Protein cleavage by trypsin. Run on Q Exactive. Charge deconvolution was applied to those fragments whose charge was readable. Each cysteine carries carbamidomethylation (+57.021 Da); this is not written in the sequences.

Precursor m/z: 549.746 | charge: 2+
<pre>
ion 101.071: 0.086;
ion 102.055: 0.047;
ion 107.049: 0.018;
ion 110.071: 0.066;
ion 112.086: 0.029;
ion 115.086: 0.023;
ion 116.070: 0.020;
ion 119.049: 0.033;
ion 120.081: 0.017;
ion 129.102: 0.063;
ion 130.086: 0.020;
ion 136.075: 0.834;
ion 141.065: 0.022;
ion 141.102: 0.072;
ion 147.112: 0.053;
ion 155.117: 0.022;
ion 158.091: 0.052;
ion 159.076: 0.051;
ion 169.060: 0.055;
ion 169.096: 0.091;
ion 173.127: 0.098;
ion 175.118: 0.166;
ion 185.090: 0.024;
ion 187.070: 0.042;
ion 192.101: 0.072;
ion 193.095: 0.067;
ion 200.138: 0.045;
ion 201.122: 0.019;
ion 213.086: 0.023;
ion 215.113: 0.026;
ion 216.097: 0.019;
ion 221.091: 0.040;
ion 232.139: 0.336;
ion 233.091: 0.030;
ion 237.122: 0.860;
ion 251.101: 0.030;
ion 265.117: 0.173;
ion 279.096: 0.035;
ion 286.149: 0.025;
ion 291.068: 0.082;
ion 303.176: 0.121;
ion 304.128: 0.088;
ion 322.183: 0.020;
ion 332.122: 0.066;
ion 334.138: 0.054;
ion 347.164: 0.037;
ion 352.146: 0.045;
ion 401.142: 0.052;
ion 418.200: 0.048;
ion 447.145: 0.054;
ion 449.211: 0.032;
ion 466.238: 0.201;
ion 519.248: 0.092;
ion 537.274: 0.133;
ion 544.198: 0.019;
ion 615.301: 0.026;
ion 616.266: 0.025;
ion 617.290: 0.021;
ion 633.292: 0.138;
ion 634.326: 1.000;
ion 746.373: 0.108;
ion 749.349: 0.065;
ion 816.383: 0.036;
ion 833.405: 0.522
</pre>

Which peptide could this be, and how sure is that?
EGYDPAYGAR
Match probability: 0.98

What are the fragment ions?
102.06 (a1), 112.09 (Imm-R-NH3), 136.08 (Imm-Y), 141.10 (PA-CO internal), 158.09 (y1-NH3), 159.08 (a2), 169.06 (b2-H2O), 169.10 (PA internal), 175.12 (y1), 185.09 (DP-CO internal), 187.07 (b2), 193.10 (GY-CO internal), 213.09 (DP internal), 221.09 (GY internal), 251.10 (YD-CO internal), 279.10 (YD internal), 286.15 (y3-NH3), 303.18 (y3), 332.12 (b3-H2O), 447.15 (b4-H2O), 449.21 (y4-NH3), 466.24 (y4), 537.27 (y5), 544.20 (b5-H2O), 634.33 (y6), 749.35 (y7)